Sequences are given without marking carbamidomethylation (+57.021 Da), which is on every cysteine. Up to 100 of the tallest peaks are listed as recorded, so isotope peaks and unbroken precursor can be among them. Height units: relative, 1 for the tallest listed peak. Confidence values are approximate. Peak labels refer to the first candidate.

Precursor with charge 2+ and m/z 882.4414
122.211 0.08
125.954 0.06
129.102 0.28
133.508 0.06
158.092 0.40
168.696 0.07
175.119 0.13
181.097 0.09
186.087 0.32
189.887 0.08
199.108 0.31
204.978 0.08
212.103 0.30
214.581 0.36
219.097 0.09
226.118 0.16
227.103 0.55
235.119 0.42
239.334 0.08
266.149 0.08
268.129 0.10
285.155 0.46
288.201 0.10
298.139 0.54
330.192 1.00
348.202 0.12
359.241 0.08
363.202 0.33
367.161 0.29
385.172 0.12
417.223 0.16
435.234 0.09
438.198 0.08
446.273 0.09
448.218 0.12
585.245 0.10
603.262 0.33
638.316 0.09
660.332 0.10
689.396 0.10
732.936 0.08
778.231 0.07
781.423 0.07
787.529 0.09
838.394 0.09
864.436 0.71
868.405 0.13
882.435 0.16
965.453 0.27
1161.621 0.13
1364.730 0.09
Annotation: y2 (219.097); y6 (603.262); y9 (868.405); y10 (965.453); b2 (186.087); b3 (285.155); b12 (1161.621); y6-H2O (585.245); b3-NH3 (268.129); b8-H2O (781.423); a2 (158.092); int. PPA (266.149); int. APE (298.139); int. PPPA (363.202); int. PEAS (385.172)
Suggested sequence: NAVSTKPTPPPAPEASAE
Certainty: fairly confident, 90%
Modified residues: none; Monoisotopic mass: 1762.8737 Da; Error: -3.1 ppm; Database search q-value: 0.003; Protein: ATP-dependent 6-phosphofructokinase subunit beta (PFK2, P16862); Residues: 145-162; Species: Saccharomyces cerevisiae; Neutral mass: 1762.868 Da; Specificity: one end was not made by the enzyme; Order not shown by the fragments: N1-A2, S4-T8, P10-A12, P13-S16, A17-E18

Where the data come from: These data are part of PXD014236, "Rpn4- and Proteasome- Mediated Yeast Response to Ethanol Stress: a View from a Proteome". The sample was prepared from Saccharomyces cerevisiae. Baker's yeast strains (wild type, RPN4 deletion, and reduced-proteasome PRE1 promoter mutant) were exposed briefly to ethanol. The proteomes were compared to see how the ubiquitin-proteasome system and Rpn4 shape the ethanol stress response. Recorded for this sample: medium: YPD. Digestion was done with trypsin. Analysis was carried out on Q Exactive HF.